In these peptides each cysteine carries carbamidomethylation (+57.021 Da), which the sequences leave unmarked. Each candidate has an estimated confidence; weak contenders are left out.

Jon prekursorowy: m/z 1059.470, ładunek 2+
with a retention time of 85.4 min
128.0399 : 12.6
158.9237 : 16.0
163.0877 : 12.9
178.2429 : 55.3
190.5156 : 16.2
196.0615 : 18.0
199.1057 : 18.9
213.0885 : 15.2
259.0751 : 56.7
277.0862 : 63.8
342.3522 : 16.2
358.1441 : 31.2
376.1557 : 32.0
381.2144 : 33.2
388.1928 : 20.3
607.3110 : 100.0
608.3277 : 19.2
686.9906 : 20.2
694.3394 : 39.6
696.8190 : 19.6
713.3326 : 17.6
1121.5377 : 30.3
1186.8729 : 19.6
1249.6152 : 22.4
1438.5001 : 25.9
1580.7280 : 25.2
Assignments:
- y3, 381.2144
- y5, 607.3110
- y6, 694.3394
- y10, 1121.5377
- y12, 1249.6152
- b2, 277.0862
- b3, 376.1557
- b2-CH4SO, 213.0885
- b2-H2O, 259.0751
- b3-H2O, 358.1441
Sequence: EM(ox)VYGSADGAGQELSPEYAK
Match confidence: 0.90
Elemental formula: C90H136N22O35S; Monoisotopic mass: 2116.9259 Da; Share of listed intensity explained: 56%; Backbone bonds with an ion: 7 of 19; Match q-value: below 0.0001; Measured neutral mass: 2116.925 Da; Order taken from the database: E1-M2, Y4-D8, G9-A10, G11-L14, P16-E17, Y18-K20

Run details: The sample was sourced from Caenorhabditis elegans. Experimental condition: material: whole body; genotype: wild type; treatment: Escherichia coli OP50 (control); time: 12 h post L4 (young adult); medium: peptone-free medium plates. Digestion protease: trypsin. Acquired on Orbitrap Fusion Lumos with HCD.